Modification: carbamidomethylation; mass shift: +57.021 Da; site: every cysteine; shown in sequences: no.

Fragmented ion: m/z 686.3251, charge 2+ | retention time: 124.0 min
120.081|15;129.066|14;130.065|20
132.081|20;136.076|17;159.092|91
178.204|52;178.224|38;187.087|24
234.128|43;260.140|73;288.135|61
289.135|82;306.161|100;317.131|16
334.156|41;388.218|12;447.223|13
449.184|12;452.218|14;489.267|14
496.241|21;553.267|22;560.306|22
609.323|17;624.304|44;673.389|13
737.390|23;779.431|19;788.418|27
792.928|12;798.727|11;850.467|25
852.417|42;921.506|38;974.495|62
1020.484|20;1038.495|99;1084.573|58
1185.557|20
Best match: WFWDLATGTM[Oxidation]K (confidence 0.99)
PTMs: oxidation on M10; Calculated monoisotopic mass: 1370.6329 Da; Precursor mass error: +2.0 ppm; Backbone bonds with an ion: 7 of 10; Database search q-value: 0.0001; Measured neutral mass: 1370.636 Da; Residues whose order the peaks leave open: G8-K11
Fragment annotation:
120.081|15 (imm. F);129.066|14 (unknown);130.065|20 (unknown)
132.081|20 (unknown);136.076|17 (unknown);159.092|91 (imm. W)
178.204|52 (unknown);178.224|38 (unknown);187.087|24 (unknown)
234.128|43 (unknown);260.140|73 (unknown);288.135|61 (unknown)
289.135|82 (unknown);306.161|100 (a(2));317.131|16 (unknown)
334.156|41 (b(2));388.218|12 (y(4)-CH4SO);447.223|13 (unknown)
449.184|12 (internal-FWD);452.218|14 (y(4));489.267|14 (y(5)-CH4SO)
496.241|21 (unknown);553.267|22 (y(5));560.306|22 (y(6)-CH4SO)
609.323|17 (unknown);624.304|44 (y(6));673.389|13 (y(7)-CH4SO)
737.390|23 (y(7));779.431|19 (unknown);788.418|27 (y(8)-CH4SO)
792.928|12 (unknown);798.727|11 (unknown);850.467|25 (unknown)
852.417|42 (y(8));921.506|38 (unknown);974.495|62 (y(9)-CH4SO)
1020.484|20 (y(9)-H2O);1038.495|99 (y(9));1084.573|58 (unknown)
1185.557|20 (y(10))

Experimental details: Sample origin: Macaca mulatta. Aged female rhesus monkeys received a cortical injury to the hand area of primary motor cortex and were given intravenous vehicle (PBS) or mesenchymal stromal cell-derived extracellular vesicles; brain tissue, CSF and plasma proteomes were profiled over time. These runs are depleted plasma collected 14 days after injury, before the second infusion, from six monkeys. Sample details: material: depleted plasma; health: cortical injury of primary motor cortex; time: 14 days after injury (before second infusion). Proteins were proteolysed with trypsin. Fragment spectra were generated by HCD and measured on Orbitrap Fusion Lumos.